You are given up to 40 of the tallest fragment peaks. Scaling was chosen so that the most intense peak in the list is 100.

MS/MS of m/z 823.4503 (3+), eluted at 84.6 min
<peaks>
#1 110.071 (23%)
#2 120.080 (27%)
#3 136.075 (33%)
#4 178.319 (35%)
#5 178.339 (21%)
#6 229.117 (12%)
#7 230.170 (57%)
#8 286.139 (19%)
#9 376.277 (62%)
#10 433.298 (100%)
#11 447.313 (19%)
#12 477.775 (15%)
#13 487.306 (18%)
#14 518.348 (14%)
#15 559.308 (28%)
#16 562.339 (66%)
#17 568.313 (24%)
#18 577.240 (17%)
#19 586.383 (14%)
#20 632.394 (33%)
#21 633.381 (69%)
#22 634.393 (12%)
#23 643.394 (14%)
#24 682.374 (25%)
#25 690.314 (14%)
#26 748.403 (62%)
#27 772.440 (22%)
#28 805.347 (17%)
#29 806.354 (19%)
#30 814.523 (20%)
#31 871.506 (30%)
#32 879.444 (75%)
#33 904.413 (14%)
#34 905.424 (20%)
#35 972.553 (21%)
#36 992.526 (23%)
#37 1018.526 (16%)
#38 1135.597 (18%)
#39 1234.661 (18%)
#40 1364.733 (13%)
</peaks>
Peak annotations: 136.08 -> immonium Y, 229.12 -> internal EV, 230.17 -> intact tag, 286.14 -> internal VGE, 376.28 -> y1+, 433.30 -> y2+, 477.78 -> b7-H2O++, 487.31 -> b2+, 559.31 -> b8-H2O++, 562.34 -> y3+, 568.31 -> b8++, 586.38 -> b3+, 633.38 -> y4+, 643.39 -> b4+, 682.37 -> b10++, 748.40 -> y5+, 772.44 -> b5+, 871.51 -> b6+, 879.44 -> y6+, 972.55 -> b7+, 992.53 -> y7+, 1018.53 -> b16++, 1234.66 -> y9+
Ranking:
1. EK[+229.1629]VGEVTYVELLMDAEGK[+229.1629], firm
Formula: C104[13C]8H184N22[15N]2O35S
Monoisotopic mass: 2467.3286 Da
Precursor error: +0.2 ppm
Explained intensity: 71%
Bonds covered: 16 of 17
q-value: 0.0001
Neutral mass: 2467.329 Da

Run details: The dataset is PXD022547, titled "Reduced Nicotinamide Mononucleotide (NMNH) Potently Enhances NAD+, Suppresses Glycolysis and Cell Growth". The sample comes from Homo sapiens. Experimental condition: material: cultured cells. Digestion protease: trypsin. Which instrument and fragmentation? Orbitrap Fusion Lumos and HCD.